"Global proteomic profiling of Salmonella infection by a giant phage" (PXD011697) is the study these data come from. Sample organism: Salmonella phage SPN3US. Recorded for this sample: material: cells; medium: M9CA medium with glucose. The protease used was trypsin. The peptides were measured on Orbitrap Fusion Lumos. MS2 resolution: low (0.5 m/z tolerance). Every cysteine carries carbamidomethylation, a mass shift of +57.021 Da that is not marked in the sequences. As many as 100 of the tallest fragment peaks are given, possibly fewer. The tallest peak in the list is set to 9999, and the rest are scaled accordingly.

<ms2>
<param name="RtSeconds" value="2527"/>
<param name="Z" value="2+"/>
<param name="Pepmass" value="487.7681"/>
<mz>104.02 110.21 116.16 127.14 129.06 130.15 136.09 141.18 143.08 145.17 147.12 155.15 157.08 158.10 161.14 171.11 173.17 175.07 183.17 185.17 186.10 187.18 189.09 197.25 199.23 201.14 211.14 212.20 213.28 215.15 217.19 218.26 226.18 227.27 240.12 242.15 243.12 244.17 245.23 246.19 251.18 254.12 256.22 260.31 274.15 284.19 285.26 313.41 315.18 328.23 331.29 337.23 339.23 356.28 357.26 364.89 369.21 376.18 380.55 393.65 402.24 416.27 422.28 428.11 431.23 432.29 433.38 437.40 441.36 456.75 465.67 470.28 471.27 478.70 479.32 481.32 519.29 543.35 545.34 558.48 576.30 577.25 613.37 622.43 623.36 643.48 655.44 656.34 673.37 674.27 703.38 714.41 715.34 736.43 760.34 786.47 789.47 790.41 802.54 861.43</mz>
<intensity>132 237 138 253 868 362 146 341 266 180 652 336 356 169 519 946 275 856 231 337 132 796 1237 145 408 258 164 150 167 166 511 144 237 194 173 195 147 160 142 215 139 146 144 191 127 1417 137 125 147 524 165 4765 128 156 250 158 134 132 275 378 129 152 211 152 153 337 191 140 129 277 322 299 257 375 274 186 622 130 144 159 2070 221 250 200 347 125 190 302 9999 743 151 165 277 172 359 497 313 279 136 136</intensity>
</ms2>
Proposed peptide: TSLPGSTGVR, 0.99
Mods: none | Formula: C40H71N13O15 | Monoisotopic mass: 973.5193 Da | Precursor error: +2.4 ppm | Backbone bonds with an ion: 6 of 9 | Precursor neutral mass: 973.522 Da | Residues the ladder does not order: T1-S2, T7-V9
Peak labels: y1-H2O 157.08, a2 161.14, b2-H2O 171.11, y1 175.07, b2 189.09, b3-H2O 284.19, y7^2 337.23, y4 432.29, y5 519.29, y6 576.30, y6 M+1 577.25, y7-NH3 656.34, y7 673.37, y7 M+1 674.27, y8 786.47